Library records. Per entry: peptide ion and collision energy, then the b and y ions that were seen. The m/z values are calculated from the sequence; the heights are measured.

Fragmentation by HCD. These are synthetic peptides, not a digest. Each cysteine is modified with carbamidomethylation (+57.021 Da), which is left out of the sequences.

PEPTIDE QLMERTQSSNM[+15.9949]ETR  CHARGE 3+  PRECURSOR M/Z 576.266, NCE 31
743.325:100 y(12)(2+)
677.804:38 y(11)(2+)
276.167:25 y(2)
666.288:15 y(5)
799.867:15 y(13)(2+)
840.352:15 y(7)
552.245:13 y(4)
613.283:13 y(10)(2+)
753.320:12 y(6)
405.209:10 y(3)
175.119:6 y(1)
242.150:6 b(2)
759.382:6 b(6)
420.679:2 y(7)(2+)

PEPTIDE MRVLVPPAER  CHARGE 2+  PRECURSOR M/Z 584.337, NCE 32
569.304:100 y(5)
175.119:88 y(1)
599.370:78 b(5)
880.525:48 y(8)
993.555:38 b(9)
288.149:32 b(2)
781.457:31 y(7)
668.373:22 y(6)
348.715:18 b(6)(2+)
864.512:13 b(8)
500.301:10 b(4)
518.817:9 y(9)(2+)
387.217:5 b(3)
472.251:5 y(4)
285.156:4 y(5)(2+)
696.423:3 b(6)
304.162:2 y(2)
397.241:2 b(7)(2+)
432.760:1 b(8)(2+)

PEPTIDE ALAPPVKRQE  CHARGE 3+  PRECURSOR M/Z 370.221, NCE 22
462.767:100 y(8)(2+)
427.248:70 y(7)(2+)
756.436:22 y(6)
185.128:16 b(2)
519.309:12 y(9)(2+)
378.722:11 y(6)(2+)
256.166:2 b(3)
560.315:2 y(4)
659.383:2 y(5)

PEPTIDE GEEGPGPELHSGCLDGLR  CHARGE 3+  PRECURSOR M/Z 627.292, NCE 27
782.880:100 y(15)(2+)
754.370:98 y(14)(2+)
187.071:54 b(2)
847.402:44 y(16)(2+)
677.333:43 y(12)(2+)
705.843:31 y(13)(2+)
877.420:14 y(8)
345.224:10 y(3)
1014.479:10 y(9)
507.743:9 y(9)(2+)
316.114:7 b(3)
175.119:5 y(1)
373.135:5 b(4)
460.251:5 y(4)
564.285:5 y(10)(2+)
628.806:4 y(11)(2+)
790.388:4 y(7)
573.336:3 y(5)
1127.563:3 y(10)

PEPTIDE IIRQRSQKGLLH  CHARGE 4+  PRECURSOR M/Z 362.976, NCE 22
445.937:100 y(11)(3+)
505.815:87 b(8)(2+)
156.077:73 y(1)
439.266:60 y(4)
441.767:59 b(7)(2+)
269.161:43 y(2)
356.553:27 b(9)(3+)
220.137:25 y(4)(2+)
337.545:22 b(8)(3+)
431.942:22 b(11)(3+)
408.242:18 y(10)(3+)
382.245:15 y(3)
590.867:15 b(10)(2+)
394.247:8 b(10)(3+)
534.325:8 b(9)(2+)
191.626:7 y(3)(2+)
284.184:5 y(5)(2+)
334.222:5 b(5)(2+)
377.738:5 b(6)(2+)
227.175:4 b(2)
356.209:4 y(9)(3+)
348.214:3 y(6)(2+)
391.730:3 y(7)(2+)
294.847:1 b(7)(3+)
567.361:1 y(5)

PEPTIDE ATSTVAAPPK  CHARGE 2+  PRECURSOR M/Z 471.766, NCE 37
341.218:100 y(3)
244.166:20 y(2)
483.293:14 y(5)
173.092:13 b(2)
412.255:10 y(4)
582.361:9 y(6)
770.441:8 y(8)
683.409:5 y(7)
147.113:4 y(1)
242.150:2 y(5)(2+)

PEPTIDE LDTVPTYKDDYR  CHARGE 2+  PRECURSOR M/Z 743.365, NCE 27
1057.495:100 y(8)
529.251:67 y(8)(2+)
338.182:55 y(2)
330.166:44 b(3)
1148.547:17 b(10)
629.309:13 y(10)(2+)
229.118:10 b(2)
686.823:9 y(11)(2+)
578.785:8 y(9)(2+)
429.234:6 b(4)
453.209:5 y(3)
960.442:5 y(7)
696.331:4 y(5)
859.394:4 y(6)
175.119:3 y(1)
568.236:3 y(4)
1156.563:2 y(9)
1257.611:2 y(10)
480.725:1 y(7)(2+)
1033.520:1 b(9)

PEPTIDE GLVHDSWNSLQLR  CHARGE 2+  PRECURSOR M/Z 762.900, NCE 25
628.313:100 y(10)(2+)
1118.559:36 y(9)
677.847:34 y(11)(2+)
1003.532:24 y(8)
407.240:21 b(4)
522.267:19 b(5)
1255.618:16 y(10)
730.421:12 y(6)
916.500:9 y(7)
175.119:7 y(1)
609.299:7 b(6)
416.262:6 y(3)
616.378:6 y(5)
171.113:5 b(2)
619.302:5 b(11)(2+)
795.378:5 b(7)
288.203:4 y(2)
270.181:3 b(3)
529.346:3 y(4)
734.389:3 y(12)(2+)
909.421:3 b(8)
1109.537:3 b(10)
1237.596:3 b(11)
996.453:2 b(9)
1350.680:2 b(12)

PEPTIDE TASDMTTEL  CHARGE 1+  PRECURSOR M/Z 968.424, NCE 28
375.151:100 b(4)
506.192:69 b(5)
837.329:53 b(8)
607.239:43 b(6)
173.092:34 b(2)
463.240:22 y(4)
261.145:19 y(2)

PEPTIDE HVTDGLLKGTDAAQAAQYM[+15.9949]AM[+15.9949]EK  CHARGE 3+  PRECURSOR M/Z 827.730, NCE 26
1123.027:100 y(21)(2+)
237.135:64 b(2)
1003.422:44 y(8)
739.884:41 b(15)(2+)
775.402:36 b(16)(2+)
932.385:32 y(7)
736.399:30 b(7)
804.327:29 y(6)
1074.459:29 y(9)
704.365:27 b(14)(2+)
640.336:26 b(13)(2+)
839.431:25 b(17)(2+)
569.299:21 b(11)(2+)
623.315:18 b(6)
1273.555:18 y(11)
1202.518:11 y(10)
920.963:10 b(18)(2+)
1172.562:10 y(22)(2+)
873.395:8 y(16)(2+)
494.228:7 y(4)
641.263:7 y(5)

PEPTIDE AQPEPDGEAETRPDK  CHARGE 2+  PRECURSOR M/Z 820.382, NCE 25
720.834:100 y(13)(2+)
1214.565:16 y(11)
1440.660:16 y(13)
200.103:14 b(2)
607.786:11 y(11)(2+)
426.198:4 b(4)
1002.485:4 y(9)
616.341:1 y(5)